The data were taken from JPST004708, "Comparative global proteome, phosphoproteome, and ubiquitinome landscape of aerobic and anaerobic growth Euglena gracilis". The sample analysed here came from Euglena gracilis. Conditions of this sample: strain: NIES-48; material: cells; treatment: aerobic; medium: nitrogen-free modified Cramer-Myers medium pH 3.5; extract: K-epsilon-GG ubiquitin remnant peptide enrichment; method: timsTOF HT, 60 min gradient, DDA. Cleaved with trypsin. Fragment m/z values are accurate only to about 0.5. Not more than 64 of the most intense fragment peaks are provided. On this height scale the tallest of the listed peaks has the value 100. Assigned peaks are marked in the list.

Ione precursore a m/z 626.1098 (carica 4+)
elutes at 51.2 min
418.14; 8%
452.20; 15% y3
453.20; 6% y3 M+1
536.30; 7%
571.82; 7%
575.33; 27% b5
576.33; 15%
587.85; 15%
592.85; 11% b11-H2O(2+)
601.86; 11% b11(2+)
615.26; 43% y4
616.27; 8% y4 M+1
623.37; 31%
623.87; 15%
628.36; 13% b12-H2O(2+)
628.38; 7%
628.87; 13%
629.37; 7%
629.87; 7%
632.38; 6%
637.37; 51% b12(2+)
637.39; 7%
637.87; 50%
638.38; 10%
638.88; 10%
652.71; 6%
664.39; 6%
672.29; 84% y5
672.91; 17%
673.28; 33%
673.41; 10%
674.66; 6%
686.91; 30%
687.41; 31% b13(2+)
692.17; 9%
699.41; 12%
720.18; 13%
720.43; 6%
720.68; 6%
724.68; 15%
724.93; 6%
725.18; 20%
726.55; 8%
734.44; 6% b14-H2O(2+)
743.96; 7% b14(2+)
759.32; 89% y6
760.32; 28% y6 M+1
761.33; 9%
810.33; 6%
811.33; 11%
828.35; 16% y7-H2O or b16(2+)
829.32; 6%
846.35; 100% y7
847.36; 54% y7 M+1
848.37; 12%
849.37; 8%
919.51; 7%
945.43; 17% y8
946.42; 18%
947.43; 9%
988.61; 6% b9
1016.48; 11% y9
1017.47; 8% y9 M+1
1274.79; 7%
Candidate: KLLGYKTIATLAVIAVSSGYYNR
Assignment confidence: 99%
Alternative assignments: none found
Formula: C116H189N29O32
Calculated monoisotopic mass: 2500.4053 Da
Matched intensity: 56%
Observed mass: 2500.410 Da
Stretches of unproven order: K1-Y5, K6-A9, T10-L11, Y21-R23